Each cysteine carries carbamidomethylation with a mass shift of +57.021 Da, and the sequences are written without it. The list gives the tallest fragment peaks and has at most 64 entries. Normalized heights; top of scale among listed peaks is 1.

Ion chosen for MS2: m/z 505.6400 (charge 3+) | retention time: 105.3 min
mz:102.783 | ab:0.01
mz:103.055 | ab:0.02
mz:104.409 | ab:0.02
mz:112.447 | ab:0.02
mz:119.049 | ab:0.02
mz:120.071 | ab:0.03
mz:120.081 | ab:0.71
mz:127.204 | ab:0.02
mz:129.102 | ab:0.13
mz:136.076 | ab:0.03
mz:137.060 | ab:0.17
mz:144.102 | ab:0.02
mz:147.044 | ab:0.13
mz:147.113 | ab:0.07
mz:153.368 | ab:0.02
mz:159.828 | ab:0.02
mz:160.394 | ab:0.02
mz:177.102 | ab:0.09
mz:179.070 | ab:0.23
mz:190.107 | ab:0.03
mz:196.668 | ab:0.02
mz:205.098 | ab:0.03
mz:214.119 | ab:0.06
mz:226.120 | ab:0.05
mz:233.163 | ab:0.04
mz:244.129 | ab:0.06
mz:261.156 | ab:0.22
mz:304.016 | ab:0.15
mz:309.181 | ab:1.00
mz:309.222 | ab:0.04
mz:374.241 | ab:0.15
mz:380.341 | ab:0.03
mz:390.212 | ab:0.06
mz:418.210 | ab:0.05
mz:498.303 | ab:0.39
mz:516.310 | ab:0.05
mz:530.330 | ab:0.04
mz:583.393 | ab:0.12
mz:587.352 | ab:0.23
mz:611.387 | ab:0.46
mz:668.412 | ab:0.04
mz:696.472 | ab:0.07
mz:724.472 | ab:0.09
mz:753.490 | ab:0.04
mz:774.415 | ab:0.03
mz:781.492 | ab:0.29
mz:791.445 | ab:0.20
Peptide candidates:
1. VRLEIIGFGGVINK [99%]
Modifications: none
Molecular formula: C70H119N19O18
Theoretical neutral mass: 1513.8980 Da
Share of listed intensity explained: 59%
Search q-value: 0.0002
Neutral mass: 1513.898 Da
Fragment ions:
ion	m/z
b2-NH3++	120.081
b5	611.387
b4	498.303
b7	781.492
y6	587.352
y2	261.156
y8	791.445
y3	374.241
y1-H2O	129.102
a5	583.393
b6	724.472
int GF-CO	177.102
a6	696.472
y1	147.113
int GGV	214.119
y2-NH3	244.129
y5	530.330
int GF	205.098
y8-NH3	774.415

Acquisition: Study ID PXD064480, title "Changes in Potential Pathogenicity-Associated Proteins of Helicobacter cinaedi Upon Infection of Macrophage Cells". Derived from Helicobacter cinaedi CCUG 18818 = ATCC BAA-847. The sample: strain: ATCC BAA-847. The proteins underwent trypsin digestion. The instrument was Q Exactive HF.